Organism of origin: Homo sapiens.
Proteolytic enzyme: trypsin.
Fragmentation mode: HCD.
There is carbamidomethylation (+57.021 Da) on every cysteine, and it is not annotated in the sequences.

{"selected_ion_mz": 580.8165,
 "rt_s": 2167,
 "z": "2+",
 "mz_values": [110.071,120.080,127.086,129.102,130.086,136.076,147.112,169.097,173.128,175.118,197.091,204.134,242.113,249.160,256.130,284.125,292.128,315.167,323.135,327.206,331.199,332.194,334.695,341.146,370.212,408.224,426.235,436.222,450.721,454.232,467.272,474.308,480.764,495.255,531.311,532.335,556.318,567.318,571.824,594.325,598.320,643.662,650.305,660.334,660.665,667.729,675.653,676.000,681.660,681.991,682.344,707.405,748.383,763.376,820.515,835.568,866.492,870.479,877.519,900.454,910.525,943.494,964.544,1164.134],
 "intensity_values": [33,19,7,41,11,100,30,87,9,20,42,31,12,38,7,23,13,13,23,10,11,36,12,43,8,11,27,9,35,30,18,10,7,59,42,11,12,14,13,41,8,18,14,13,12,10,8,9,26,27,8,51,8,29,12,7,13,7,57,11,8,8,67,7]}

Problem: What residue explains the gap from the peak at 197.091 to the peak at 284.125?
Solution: Between the peaks lies a gap of 87.034, matching serine (S), for which the residue mass is 87.032.

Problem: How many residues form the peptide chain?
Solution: Residues: 11.

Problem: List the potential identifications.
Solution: (ac)-GPSGLLVYQGK
Certainty: 0.99

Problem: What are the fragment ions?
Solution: [(129.102, "y(1)-H2O"), (130.086, "y(1)-NH3"), (136.076, "immonium Y"), (147.112, "y(1)"), (169.097, "a(2)"), (197.091, "b(2)"), (204.134, "y(2)"), (242.113, "int. PSG"), (256.130, "a(3)"), (284.125, "b(3)"), (292.128, "int. YQ"), (315.167, "y(3)-NH3"), (323.135, "b(4)-H2O"), (332.194, "y(3)"), (341.146, "b(4)"), (426.235, "a(5)"), (436.222, "b(5)-H2O"), (454.232, "b(5)"), (495.255, "y(4)"), (531.311, "y(10)(2+)"), (567.318, "b(6)"), (571.824, "parent-H2O(2+)"), (594.325, "y(5)"), (707.405, "y(6)"), (877.519, "y(8)"), (964.544, "y(9)")]

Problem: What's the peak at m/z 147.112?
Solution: Ion: y(1). m/z: 147.112. Corresponds to the last residue (K), charge 1+.